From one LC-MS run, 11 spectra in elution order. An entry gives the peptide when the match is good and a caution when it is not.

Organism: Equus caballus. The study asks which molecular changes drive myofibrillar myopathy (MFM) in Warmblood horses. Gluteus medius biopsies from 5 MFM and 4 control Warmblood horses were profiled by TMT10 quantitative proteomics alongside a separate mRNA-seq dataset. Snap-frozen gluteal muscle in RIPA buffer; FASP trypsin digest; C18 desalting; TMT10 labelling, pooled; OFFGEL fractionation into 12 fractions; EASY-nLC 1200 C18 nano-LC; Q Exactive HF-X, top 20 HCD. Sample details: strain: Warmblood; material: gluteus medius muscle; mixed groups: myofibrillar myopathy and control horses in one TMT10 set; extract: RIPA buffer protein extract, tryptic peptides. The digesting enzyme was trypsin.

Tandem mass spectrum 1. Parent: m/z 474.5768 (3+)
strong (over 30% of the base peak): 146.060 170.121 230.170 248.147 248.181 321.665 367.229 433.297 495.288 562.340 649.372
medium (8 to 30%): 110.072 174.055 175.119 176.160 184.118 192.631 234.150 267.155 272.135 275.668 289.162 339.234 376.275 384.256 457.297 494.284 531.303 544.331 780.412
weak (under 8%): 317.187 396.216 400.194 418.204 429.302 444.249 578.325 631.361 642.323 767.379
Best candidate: [TMT6plex]-HQM[Oxidation]MSEGK[TMT6plex]
Confidence in the match: 0.99
Backbone bonds with an ion: 7 of 7
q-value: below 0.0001
What each peak is: y1 at 376.275 | y2 at 433.297 | y3 at 562.340 | y4 at 649.372 | y5 at 780.412 | b1 at 367.229 | b1²⁺ at 184.118 | b2 at 495.288 | b2²⁺ at 248.147 | b3 at 642.323 | b3²⁺ at 321.665 | y3-H2O at 544.331 | y4-H2O at 631.361 | b3-CH4SO at 578.325 | a1 at 339.234 | imm. H at 110.072 | cleaved tag at 230.170

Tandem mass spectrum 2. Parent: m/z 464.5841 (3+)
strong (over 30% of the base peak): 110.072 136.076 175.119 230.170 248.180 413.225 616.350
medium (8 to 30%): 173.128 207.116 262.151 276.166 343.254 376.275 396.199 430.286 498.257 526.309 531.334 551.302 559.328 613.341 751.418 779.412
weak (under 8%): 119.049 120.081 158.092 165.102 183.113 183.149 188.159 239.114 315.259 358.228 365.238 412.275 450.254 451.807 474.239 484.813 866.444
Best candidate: [TMT6plex]-LSEGYSIHTR
Confidence in the match: 0.99
Backbone bonds with an ion: 9 of 9
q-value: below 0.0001
What each peak is: y1 at 175.119 | y2 at 276.166 | y3 at 413.225 | y3²⁺ at 207.116 | y4 at 526.309 | y5 at 613.341 | b1 at 343.254 | b2 at 430.286 | b3 at 559.328 | b4 at 616.350 | b5 at 779.412 | b6 at 866.444 | y1-NH3 at 158.092 | y3-NH3 at 396.199 | b2-H2O at 412.275 | a1 at 315.259 | a3 at 531.334 | a5 at 751.418 | internal HT at 239.114 | imm. H at 110.072 | imm. Y at 136.076 | cleaved tag at 230.170

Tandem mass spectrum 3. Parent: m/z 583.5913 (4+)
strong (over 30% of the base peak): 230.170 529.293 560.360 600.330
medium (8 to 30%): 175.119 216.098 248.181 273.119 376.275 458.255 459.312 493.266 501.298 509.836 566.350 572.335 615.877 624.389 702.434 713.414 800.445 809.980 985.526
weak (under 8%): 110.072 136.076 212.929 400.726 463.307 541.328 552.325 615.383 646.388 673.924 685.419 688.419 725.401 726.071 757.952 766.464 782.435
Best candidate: [TMT6plex]-GNGAAISQGVQTTK[TMT6plex]PSK[TMT6plex]
Confidence in the match: 0.99
Backbone bonds with an ion: 13 of 16
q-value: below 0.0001
What each peak is: y1 at 376.275 | y2 at 463.307 | y3 at 560.360 | y4²⁺ at 459.312 | y5²⁺ at 509.836 | y7²⁺ at 624.389 | y8²⁺ at 673.924 | y9²⁺ at 702.434 | y10²⁺ at 766.464 | y11²⁺ at 809.980 | b3 at 458.255 | b4 at 529.293 | b5 at 600.330 | b6 at 713.414 | b7 at 800.445 | b9 at 985.526 | y7-H2O²⁺ at 615.383 | y7-NH3²⁺ at 615.877 | y10-NH3²⁺ at 757.952 | b7-H2O at 782.435 | a4 at 501.298 | a5 at 572.335 | a6 at 685.419 | internal SQ at 216.098 | internal SQG at 273.119 | internal QTTK[TMT6plex] at 688.419 | cleaved tag at 230.170

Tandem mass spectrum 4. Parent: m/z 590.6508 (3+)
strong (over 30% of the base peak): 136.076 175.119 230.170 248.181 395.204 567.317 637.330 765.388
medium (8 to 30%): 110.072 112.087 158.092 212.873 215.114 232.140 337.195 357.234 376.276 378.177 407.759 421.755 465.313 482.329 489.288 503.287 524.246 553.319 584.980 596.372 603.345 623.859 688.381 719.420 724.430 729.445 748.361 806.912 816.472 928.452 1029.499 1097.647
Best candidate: [TMT6plex]-RINQTYQLEYGR
Confidence in the match: 0.99
Backbone bonds with an ion: 8 of 11
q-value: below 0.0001
What each peak is: y1 at 175.119 | y2 at 232.140 | y3 at 395.204 | y4 at 524.246 | y5 at 637.330 | y6 at 765.388 | y7 at 928.452 | y8 at 1029.499 | b5²⁺ at 421.755 | b6²⁺ at 503.287 | b7²⁺ at 567.317 | b8²⁺ at 623.859 | b9²⁺ at 688.381 | y1-NH3 at 158.092 | y2-NH3 at 215.114 | y3-NH3 at 378.177 | y6-NH3 at 748.361 | b2-NH3 at 482.329 | b3-NH3 at 596.372 | b4-NH3 at 724.430 | precursor-NH3³⁺ at 584.980 | imm. R-NH3 at 112.087 | imm. Y at 136.076 | cleaved tag at 230.170

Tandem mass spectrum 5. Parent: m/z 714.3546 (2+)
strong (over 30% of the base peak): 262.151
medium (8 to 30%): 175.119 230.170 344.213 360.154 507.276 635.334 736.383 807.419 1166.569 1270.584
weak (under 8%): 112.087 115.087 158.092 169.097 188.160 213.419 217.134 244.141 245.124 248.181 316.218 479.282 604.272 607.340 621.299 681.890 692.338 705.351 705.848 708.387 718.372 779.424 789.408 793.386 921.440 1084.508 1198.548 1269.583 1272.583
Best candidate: [Acetyl]-MYRAAGFGNRSR
Confidence in the match: 0.50
Other candidates: [TMT6plex]-DIM[Oxidation]STESMIR - 0.10
What each peak is, assuming the first: y1 at 175.119 | y2 at 262.151 | y6 at 736.383 | b10 at 1166.569 | y1-NH3 at 158.092 | y2-H2O at 244.141 | y2-NH3 at 245.124 | y6-H2O at 718.372 | precursor-H2O²⁺ at 705.351 | precursor-NH3²⁺ at 705.848 | imm. R-NH3 at 112.087

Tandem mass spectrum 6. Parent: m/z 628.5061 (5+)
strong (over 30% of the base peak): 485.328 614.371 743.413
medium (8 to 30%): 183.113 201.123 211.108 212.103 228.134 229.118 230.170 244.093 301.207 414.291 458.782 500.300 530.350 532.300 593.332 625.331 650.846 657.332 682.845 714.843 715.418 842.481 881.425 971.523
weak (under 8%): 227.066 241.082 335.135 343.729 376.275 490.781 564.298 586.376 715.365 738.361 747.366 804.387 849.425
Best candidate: [TMT6plex]-ALAEEVEVQDGPNEDGEM[Oxidation]FM[Oxidation]RPGK[TMT6plex]
Confidence in the match: 0.99
Backbone bonds with an ion: 14 of 23
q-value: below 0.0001
What each peak is: y1 at 376.275 | y3 at 530.350 | y4²⁺ at 343.729 | y6²⁺ at 490.781 | y7²⁺ at 564.298 | y9²⁺ at 657.332 | y10²⁺ at 714.843 | b1 at 301.207 | b2 at 414.291 | b3 at 485.328 | b4 at 614.371 | b5 at 743.413 | b6 at 842.481 | b7 at 971.523 | y6-CH4SO²⁺ at 458.782 | y7-CH4SO²⁺ at 532.300 | y9-CH4SO²⁺ at 625.331 | y10-CH4SO²⁺ at 682.845 | a4 at 586.376 | a5 at 715.418 | internal EV-CO at 201.123 | internal EV-H2O at 211.108 | internal PN at 212.103 | internal VQ at 228.134 | internal EV at 229.118 | internal QD at 244.093 | cleaved tag at 230.170

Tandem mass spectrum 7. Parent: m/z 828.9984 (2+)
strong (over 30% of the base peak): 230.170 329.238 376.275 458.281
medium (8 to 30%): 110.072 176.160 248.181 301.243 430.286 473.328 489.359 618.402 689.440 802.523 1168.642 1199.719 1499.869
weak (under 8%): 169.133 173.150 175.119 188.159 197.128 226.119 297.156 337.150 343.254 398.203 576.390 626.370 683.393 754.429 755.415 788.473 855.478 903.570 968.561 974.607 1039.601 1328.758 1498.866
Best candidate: [TMT6plex]-VEPQATIAEIK[TMT6plex]
Confidence in the match: 0.99
Backbone bonds with an ion: 9 of 10
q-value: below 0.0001
What each peak is: y1 at 376.275 | y2 at 489.359 | y3 at 618.402 | y4 at 689.440 | y5 at 802.523 | y6 at 903.570 | y7 at 974.607 | y9 at 1199.719 | y10 at 1328.758 | b1 at 329.238 | b2 at 458.281 | b4 at 683.393 | b5 at 754.429 | b6 at 855.478 | b7 at 968.561 | b8 at 1039.601 | b9 at 1168.642 | a1 at 301.243 | a2 at 430.286 | internal PQ at 226.119 | internal PQA at 297.156 | internal PQAT at 398.203 | cleaved tag at 230.170

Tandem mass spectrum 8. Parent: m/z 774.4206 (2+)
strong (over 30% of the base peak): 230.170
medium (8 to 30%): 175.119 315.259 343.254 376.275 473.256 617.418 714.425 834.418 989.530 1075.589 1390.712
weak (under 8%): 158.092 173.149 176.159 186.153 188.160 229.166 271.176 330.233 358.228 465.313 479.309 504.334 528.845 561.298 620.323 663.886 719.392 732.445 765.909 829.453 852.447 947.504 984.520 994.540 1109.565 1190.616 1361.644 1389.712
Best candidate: [TMT6plex]-QDFVDLQGQLR
Confidence in the match: 0.99
Backbone bonds with an ion: 7 of 10
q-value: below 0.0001
What each peak is: y1 at 175.119 | y6 at 714.425 | y7 at 829.453 | y9 at 1075.589 | y10 at 1190.616 | b1 at 358.228 | b2 at 473.256 | b3 at 620.323 | b4 at 719.392 | b5 at 834.418 | b6 at 947.504 | y1-NH3 at 158.092 | y2-NH3 at 271.176 | a1 at 330.233 | precursor-NH3²⁺ at 765.909 | cleaved tag at 230.170

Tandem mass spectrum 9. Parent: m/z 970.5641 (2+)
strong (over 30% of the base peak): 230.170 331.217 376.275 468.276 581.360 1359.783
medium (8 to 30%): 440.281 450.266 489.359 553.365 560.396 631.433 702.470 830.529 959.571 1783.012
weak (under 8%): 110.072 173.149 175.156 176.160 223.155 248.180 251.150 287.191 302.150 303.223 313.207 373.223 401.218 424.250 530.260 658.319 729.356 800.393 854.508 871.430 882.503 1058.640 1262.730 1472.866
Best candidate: [TMT6plex]-THLPGFVEQAAALK[TMT6plex]
Confidence in the match: 0.99
Backbone bonds with an ion: 12 of 13
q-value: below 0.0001
What each peak is: y1 at 376.275 | y2 at 489.359 | y3 at 560.396 | y4 at 631.433 | y5 at 702.470 | y6 at 830.529 | y7 at 959.571 | y8 at 1058.640 | y10 at 1262.730 | y11 at 1359.783 | y12 at 1472.866 | b1 at 331.217 | b2 at 468.276 | b3 at 581.360 | b6 at 882.503 | b2-H2O at 450.266 | a1 at 303.223 | a2 at 440.281 | a3 at 553.365 | a6 at 854.508 | internal HL-CO at 223.155 | internal HL at 251.150 | internal PGF at 302.150 | internal PGFV at 401.218 | internal PGFVE at 530.260 | internal PGFVEQ at 658.319 | imm. H at 110.072 | cleaved tag at 230.170

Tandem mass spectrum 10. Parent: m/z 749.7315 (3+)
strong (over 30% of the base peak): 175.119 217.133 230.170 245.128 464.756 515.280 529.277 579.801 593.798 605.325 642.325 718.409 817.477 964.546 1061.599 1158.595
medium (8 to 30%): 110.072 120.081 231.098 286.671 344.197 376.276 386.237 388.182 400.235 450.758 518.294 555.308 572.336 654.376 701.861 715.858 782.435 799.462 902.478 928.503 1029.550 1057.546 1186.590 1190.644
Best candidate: [TMT6plex]-RGEVQEEEPFVLSLTER
Confidence in the match: 0.99
Backbone bonds with an ion: 11 of 16
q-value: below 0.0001
What each peak is: y1 at 175.119 | y4 at 518.294 | y5 at 605.325 | y6 at 718.409 | y7 at 817.477 | y8 at 964.546 | y9 at 1061.599 | y10 at 1190.644 | b3 at 572.336 | b3²⁺ at 286.671 | b5 at 799.462 | b5²⁺ at 400.235 | b6 at 928.503 | b6²⁺ at 464.756 | b7 at 1057.546 | b7²⁺ at 529.277 | b8 at 1186.590 | b8²⁺ at 593.798 | b9²⁺ at 642.325 | b10²⁺ at 715.858 | y3-NH3 at 388.182 | b3-NH3 at 555.308 | b4-NH3 at 654.376 | b5-NH3 at 782.435 | a7 at 1029.550 | a8 at 1158.595 | internal PF-CO at 217.133 | internal TE at 231.098 | internal PF at 245.128 | internal PFV at 344.197 | imm. F at 120.081 | cleaved tag at 230.170

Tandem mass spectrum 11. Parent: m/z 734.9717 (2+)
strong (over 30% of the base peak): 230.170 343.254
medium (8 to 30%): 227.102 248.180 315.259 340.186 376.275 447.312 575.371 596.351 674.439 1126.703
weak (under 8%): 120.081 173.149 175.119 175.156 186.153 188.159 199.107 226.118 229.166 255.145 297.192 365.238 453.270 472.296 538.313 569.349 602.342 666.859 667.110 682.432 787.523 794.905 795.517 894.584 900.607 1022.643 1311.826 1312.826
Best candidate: [TMT6plex]-LPEILVQAK[TMT6plex]
Confidence in the match: 0.99
Backbone bonds with an ion: 7 of 8
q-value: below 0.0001
What each peak is: y1 at 376.275 | y2 at 447.312 | y3 at 575.371 | y4 at 674.439 | y5 at 787.523 | y6 at 900.607 | y8 at 1126.703 | b1 at 343.254 | b3 at 569.349 | b4 at 682.432 | b5 at 795.517 | b6 at 894.584 | b7 at 1022.643 | a1 at 315.259 | internal PE-CO at 199.107 | internal PE at 227.102 | internal PEI at 340.186 | internal PEIL at 453.270 | cleaved tag at 230.170